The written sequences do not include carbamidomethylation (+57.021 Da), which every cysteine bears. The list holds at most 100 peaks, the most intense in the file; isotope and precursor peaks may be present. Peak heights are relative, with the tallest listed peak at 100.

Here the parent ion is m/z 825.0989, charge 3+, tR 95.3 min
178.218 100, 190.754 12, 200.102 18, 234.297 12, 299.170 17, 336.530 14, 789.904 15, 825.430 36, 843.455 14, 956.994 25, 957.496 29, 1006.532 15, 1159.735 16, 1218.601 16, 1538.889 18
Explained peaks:
m/z 200.10: b2
m/z 299.17: b3
m/z 956.99: y15++
m/z 957.50: y15++ 13C
m/z 1006.53: y16++
Proposed peptide: AQVYVPLK(+114.04)ELLNETEEEINK
Conf.: 85%
Competing matches: AQVYVPLKELLNETEEEINK(+114.04) (5%)
The site of the modification is ambiguous.
Mods: a diglycine remnant of ubiquitin on K8; Error: +0.0 ppm; Explained intensity: 29%; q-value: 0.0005; Protein match: Kinetochore protein NDC80 homolog (NDC80, O14777); Protein's organism: Homo sapiens

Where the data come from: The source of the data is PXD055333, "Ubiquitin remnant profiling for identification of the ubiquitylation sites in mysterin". The biological source of the sample is Homo sapiens. Conditions of this sample: strain: HEK293T; material: cells; genotype: mysterin wild type overexpression; extract: K-ε-GG ubiquitin remnant peptide enrichment. Cleaved with trypsin. The peptide ions were fragmented by HCD; the mass spectrometer was Orbitrap Fusion Lumos.